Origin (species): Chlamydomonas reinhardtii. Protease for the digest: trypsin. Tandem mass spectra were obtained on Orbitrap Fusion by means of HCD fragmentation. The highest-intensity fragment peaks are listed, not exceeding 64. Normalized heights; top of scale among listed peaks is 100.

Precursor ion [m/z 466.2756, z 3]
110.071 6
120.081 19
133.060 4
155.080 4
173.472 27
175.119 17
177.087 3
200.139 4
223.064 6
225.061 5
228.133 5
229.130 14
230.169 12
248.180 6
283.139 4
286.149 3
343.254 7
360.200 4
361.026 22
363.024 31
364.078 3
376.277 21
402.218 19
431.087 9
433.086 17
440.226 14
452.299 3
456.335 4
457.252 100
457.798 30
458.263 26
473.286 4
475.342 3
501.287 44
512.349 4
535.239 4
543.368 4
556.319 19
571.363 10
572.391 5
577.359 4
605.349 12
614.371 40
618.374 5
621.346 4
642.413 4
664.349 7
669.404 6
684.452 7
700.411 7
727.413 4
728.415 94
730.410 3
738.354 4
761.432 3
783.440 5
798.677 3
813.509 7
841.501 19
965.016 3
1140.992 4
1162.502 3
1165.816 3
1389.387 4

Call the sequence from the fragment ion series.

The 3+ precursor at m/z 466.2756 corresponds to a neutral mass of 1395.805 Da.

With water plus a proton (19.018) as the starting point, the y ladder from the C-terminus reads:
y1 175.119: +156.101 = R
y3 360.200: +185.081 = a gap that fits A + N, or G + Q (order open)
y4 457.252: +97.052 = P
y5 556.319: +99.067 = V
y6 669.404: +113.085 = L/I
y7 783.440: +114.036 = N
Between the last y ion and the whole peptide (MH+): 613.37 = an unread stretch

b fragments, read from the N-terminus, starting with one proton (1.007):
b2 402.218: +401.211 = a gap that fits D + G, after taking off the terminal +229.16 (order open)
b3 501.287: +99.069 = V
b4 614.371: +113.084 = L/I
b5 728.415: +114.044 = N
b6 841.501: +113.086 = L/I

What the steps support is <401.211>VLNLVP<185.081>R; they leave the rest open. L stands for leucine or isoleucine, which have the same mass.

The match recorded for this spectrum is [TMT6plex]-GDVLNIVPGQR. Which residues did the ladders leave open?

[TMT6plex]-GD weighs 401.211, for the gap of 401.211.
GQ weighs 185.080, for the gap of 185.081.
The whole peptide comes to 1395.804 Da, against 1395.805 measured.

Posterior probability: 99%
Ions assigned: [(175.119, "y(1)"), (360.200, "y(3)"), (457.252, "y(4)"), (229.130, "y(4)^2"), (556.319, "y(5)"), (669.404, "y(6)"), (783.440, "y(7)"), (402.218, "b(2)"), (501.287, "b(3)"), (614.371, "b(4)"), (728.415, "b(5)"), (841.501, "b(6)"), (286.149, "y(2)-NH3"), (440.226, "y(4)-NH3"), (473.286, "a(3)"), (155.080, "int PG"), (200.139, "int LN-CO"), (228.133, "int LN"), (283.139, "int PGQ"), (230.169, "intact tag")]